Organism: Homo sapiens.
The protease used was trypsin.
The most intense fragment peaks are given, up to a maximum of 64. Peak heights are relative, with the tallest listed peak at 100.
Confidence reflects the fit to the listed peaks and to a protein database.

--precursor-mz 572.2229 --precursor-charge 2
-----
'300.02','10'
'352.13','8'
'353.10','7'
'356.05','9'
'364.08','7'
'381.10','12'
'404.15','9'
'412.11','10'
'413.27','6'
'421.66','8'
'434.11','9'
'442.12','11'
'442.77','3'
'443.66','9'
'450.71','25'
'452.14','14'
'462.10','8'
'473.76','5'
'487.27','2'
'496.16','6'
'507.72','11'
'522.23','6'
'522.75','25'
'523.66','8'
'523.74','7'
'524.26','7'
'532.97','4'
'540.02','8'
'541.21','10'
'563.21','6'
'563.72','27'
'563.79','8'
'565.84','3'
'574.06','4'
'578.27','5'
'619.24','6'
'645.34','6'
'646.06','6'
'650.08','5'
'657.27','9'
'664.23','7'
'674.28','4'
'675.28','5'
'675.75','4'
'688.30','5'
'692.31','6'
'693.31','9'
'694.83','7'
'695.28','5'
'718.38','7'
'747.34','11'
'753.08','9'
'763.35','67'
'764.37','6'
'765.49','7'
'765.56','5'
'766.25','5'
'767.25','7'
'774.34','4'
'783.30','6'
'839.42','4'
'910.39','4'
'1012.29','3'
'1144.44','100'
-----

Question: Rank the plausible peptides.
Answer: Y(ph)HANSMGQR
Estimated confidence: 98%
Other contenders: n/a

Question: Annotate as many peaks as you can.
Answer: 353.10 a2, 381.10 b2, 450.71 y8 2+, 452.14 b3, 563.21 prec-H2O 2+, 563.72 prec-NH3 2+, 578.27 y5, 675.28 y6-NH3, 692.31 y6, 763.35 y7, 766.25 b6-H2O

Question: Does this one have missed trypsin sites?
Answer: No site was missed.